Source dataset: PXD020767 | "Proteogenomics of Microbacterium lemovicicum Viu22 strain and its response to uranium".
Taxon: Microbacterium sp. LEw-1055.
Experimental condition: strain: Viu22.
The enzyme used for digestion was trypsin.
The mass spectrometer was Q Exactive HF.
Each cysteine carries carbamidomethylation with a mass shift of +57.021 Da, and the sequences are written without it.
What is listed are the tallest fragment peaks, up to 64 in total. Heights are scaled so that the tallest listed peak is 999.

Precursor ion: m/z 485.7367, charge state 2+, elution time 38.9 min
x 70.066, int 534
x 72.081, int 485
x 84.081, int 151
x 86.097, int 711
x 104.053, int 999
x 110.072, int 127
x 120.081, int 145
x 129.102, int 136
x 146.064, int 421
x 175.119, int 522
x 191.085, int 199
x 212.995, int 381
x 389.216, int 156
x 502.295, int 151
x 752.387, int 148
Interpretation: MSSYLVDR, 99%
Modified residues: none
Error: -0.1 ppm
Bond coverage: 4 of 7
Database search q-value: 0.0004
Order not fixed by the main ion series: M1-S2, S3-Y4, V6-D7
Ion assignments:
175.119 y1
389.216 y3
502.295 y4
752.387 y6
191.085 a2
72.081 immonium V
86.097 immonium L/I
104.053 immonium M